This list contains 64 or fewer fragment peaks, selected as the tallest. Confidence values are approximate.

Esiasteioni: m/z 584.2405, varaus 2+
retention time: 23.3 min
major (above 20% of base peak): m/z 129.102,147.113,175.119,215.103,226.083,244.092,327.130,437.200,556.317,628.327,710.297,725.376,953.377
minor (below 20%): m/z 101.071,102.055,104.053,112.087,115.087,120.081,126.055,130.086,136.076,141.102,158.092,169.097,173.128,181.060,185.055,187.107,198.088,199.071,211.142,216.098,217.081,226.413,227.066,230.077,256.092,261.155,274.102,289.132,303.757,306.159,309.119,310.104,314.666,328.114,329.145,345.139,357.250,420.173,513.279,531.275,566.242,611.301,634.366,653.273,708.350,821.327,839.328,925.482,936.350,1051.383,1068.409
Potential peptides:
1. VDNEGSEMMR [secure, 99%]
Modified residues: none; Elemental formula: C44H74N14O19S2; Monoisotopic mass: 1166.4696 Da; Matched intensity: 37%; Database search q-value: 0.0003; Protein match: Ubiquitin thioesterase Otu1 (Yod1, Q9VRJ9); Location: 174-183; Taxon: Drosophila melanogaster; Measured neutral mass: 1166.466 Da
Peaks accounted for: 175.119 y1, 306.159 y2, 437.200 y3, 566.242 y4, 653.273 y5, 710.297 y6, 420.173 y7++, 953.377 y8, 1068.409 y9, 215.103 b2, 329.145 b3, 158.092 y1-NH3, 289.132 y2-NH3, 821.327 y7-H2O, 936.350 y8-NH3, 1051.383 y9-NH3, 187.107 a2, 256.092 internal-EGS-H2O, 274.102 internal-EGS, 102.055 immonium E, 104.053 immonium M, 112.087 immonium R-NH3

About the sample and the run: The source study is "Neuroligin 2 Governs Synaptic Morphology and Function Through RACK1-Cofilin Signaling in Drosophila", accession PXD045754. Source organism: Drosophila melanogaster. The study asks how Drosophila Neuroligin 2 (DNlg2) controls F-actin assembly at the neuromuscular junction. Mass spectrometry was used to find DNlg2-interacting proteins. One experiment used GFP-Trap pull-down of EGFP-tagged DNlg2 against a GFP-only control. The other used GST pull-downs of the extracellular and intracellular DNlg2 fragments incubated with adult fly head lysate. Pull-down of protein complexes from Drosophila adult head lysates with GFP-Trap agarose or GST antibody plus Protein A/G agarose; trypsin digestion; LC-MS/MS on Q Exactive; searched against UniProt Drosophila proteins. Sample conditions: extract: affinity pull-down. Enzymatic digestion was performed using trypsin. Acquired on Q Exactive with HCD.